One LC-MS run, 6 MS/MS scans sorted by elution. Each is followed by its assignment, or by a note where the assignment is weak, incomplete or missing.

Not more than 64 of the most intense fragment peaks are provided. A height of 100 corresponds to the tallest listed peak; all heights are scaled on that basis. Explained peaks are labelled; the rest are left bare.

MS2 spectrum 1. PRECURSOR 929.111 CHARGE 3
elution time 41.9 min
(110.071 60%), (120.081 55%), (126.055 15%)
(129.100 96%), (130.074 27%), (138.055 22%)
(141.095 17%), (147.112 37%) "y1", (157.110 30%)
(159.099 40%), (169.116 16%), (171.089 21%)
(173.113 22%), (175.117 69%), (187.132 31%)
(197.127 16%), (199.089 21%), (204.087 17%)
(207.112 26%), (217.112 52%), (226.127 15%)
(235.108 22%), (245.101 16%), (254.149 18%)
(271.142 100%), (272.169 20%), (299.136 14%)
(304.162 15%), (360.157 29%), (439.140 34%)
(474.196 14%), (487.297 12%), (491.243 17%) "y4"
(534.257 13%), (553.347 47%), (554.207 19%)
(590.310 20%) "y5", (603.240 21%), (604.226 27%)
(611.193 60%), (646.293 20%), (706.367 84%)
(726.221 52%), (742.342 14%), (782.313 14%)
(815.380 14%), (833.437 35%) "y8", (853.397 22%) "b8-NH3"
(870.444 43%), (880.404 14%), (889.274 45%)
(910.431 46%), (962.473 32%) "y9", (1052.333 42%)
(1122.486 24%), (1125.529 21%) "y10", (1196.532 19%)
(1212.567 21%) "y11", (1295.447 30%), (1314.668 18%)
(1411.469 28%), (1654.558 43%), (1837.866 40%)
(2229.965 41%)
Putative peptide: IKDVNDNAPTLEMESYEGSVVENTK via the M+3 peak
Match probability: 80%
Competing matches: IKDVNDN[Deamidated]APTLEMESYEGSVVENTK via the M+2 peak [5%]
Deamidation and a 13C precursor both add about 1 Da.
Precursor neutral mass: 2784.311 Da (M+3 peak)

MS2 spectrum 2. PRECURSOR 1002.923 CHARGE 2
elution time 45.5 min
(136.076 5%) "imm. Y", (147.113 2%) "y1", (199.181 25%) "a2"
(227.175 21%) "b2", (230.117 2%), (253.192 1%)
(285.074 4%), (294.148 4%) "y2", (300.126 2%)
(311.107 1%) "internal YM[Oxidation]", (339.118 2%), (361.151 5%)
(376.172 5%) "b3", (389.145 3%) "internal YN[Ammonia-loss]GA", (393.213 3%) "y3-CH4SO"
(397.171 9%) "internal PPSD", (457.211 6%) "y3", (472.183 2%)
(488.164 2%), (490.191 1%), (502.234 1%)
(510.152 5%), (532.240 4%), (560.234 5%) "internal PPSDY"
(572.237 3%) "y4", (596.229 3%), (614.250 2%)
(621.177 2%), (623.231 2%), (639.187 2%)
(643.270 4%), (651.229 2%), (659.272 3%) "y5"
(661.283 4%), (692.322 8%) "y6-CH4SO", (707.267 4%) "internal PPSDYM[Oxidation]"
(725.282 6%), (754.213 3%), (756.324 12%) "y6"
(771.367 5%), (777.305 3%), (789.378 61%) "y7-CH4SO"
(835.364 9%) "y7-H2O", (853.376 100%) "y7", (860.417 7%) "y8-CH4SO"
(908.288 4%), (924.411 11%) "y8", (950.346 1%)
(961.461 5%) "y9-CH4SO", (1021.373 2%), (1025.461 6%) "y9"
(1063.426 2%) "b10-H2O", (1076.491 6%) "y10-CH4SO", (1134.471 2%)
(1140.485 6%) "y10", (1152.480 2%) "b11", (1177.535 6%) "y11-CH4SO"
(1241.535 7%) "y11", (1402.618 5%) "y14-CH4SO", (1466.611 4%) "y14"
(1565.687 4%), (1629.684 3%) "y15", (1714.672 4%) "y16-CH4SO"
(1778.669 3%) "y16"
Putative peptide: LLC[Methylthio]YN[Ammonia-loss]GATDTAPPSDYM[Oxidation]K
Match probability: 70%
Precursor neutral mass: 2003.831 Da

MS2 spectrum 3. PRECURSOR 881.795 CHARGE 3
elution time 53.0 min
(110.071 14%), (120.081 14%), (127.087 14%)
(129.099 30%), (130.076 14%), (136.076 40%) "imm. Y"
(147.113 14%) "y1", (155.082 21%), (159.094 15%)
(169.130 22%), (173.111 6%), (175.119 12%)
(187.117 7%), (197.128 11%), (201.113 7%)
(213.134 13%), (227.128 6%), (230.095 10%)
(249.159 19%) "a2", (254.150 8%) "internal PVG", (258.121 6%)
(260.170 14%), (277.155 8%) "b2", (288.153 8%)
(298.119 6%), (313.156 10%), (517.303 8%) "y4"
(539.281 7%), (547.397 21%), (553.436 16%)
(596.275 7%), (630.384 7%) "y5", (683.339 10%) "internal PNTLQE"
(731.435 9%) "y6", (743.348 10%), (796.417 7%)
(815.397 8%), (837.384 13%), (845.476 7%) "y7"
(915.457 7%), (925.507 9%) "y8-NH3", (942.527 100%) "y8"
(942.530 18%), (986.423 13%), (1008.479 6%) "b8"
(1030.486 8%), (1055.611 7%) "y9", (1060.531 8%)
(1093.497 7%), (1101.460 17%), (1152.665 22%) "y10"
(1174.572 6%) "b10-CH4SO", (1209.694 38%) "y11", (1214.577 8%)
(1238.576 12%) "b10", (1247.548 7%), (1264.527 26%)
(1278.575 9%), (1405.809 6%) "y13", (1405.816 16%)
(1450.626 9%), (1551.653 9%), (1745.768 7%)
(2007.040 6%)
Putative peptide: LYM[Oxidation]NNN[Deamidated]KLTEPVGPLPNTLQELK
Match probability: 35%
Competing matches: LYM[Oxidation]NN[Deamidated]NKLTEPVGPLPNTLQELK [35%]; LYM[Oxidation]N[Deamidated]NNKLTEPVGPLPNTLQELK [30%]
Same sequence; the site is what is uncertain.
Precursor neutral mass: 2642.363 Da

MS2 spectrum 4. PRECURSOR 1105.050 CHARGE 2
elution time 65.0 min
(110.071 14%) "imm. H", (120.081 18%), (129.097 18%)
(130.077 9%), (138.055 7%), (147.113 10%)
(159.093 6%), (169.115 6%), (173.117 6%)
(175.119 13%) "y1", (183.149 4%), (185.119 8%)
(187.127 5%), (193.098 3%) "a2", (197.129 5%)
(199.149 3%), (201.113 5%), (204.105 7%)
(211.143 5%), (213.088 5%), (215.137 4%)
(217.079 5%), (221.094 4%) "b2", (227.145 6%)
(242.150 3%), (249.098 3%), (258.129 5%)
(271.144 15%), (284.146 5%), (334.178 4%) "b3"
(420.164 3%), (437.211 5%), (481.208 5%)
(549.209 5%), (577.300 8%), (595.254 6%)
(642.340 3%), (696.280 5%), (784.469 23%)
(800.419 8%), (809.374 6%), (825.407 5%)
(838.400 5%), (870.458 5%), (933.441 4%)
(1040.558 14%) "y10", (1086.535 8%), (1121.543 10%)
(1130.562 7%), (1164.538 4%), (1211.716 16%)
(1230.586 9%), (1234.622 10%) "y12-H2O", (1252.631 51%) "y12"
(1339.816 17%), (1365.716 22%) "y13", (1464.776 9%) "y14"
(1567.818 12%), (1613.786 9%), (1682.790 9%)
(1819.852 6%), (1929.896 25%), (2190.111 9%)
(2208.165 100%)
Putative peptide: GYLMDYVLPDGHAITLGSER via the M+2 peak
Match probability: 90%
Chemical formula: C98H151N25O31S
Bond coverage: 7 of 19
Source protein: Actin-3-like (ACT1, A0AAD8CV66)
Precursor neutral mass: 2208.085 Da (M+2 peak)

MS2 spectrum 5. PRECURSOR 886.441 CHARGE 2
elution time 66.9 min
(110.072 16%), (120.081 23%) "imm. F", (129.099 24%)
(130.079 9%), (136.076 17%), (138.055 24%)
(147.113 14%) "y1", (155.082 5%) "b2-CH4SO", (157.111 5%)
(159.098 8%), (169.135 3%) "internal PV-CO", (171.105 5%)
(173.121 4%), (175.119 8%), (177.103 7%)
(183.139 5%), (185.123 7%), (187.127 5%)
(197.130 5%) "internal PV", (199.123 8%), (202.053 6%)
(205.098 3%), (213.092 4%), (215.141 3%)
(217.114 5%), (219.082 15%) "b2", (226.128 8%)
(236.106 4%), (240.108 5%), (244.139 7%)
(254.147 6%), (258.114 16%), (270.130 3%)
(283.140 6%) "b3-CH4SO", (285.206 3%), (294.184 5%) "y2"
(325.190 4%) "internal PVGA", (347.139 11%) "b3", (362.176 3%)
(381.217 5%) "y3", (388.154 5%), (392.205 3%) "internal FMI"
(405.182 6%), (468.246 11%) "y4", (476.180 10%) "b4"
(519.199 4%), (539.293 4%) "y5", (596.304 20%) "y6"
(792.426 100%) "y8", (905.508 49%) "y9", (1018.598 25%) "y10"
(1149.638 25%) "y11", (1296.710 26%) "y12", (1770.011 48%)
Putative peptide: AM[Oxidation]QEFMILPVGASSFK
Match probability: 99%
Chemical formula: C80H126N18O23S2
Bond coverage: 13 of 15
Precursor neutral mass: 1770.867 Da

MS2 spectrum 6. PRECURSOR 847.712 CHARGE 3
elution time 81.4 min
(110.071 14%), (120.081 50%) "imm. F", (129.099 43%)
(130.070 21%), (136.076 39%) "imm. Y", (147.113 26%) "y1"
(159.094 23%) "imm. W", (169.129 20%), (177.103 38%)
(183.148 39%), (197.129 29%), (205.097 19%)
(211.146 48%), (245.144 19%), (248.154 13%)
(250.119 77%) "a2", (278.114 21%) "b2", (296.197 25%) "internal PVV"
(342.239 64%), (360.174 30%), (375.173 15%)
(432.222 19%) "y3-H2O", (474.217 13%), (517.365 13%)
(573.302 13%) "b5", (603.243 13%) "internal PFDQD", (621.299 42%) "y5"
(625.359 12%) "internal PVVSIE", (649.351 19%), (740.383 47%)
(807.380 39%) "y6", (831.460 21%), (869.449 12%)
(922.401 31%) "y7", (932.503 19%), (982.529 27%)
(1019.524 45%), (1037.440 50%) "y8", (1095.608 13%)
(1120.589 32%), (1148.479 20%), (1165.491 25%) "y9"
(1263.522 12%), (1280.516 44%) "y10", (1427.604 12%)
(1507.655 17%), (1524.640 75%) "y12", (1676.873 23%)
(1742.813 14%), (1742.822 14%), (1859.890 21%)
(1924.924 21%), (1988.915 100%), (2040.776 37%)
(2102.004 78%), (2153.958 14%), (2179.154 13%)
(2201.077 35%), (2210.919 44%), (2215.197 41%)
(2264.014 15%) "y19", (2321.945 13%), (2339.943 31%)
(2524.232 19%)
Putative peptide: NYPVVSIEDPFDQDDWGNW[Oxidation]TK
Match probability: 70%
Precursor neutral mass: 2540.114 Da

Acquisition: The sample analysed here came from Acipenser baerii. Proteomic characterisation of seminal plasma from mature male Siberian sturgeon after hormone-induced spermiation, combining gel-free LC-MS/MS with 2DE and blue native/SDS-PAGE. There are no experimental groups; six males were sampled and each sample was acquired over several MS1 scan ranges. Proteins were digested with trypsin. Mass spectrometer: Orbitrap Exploris 480.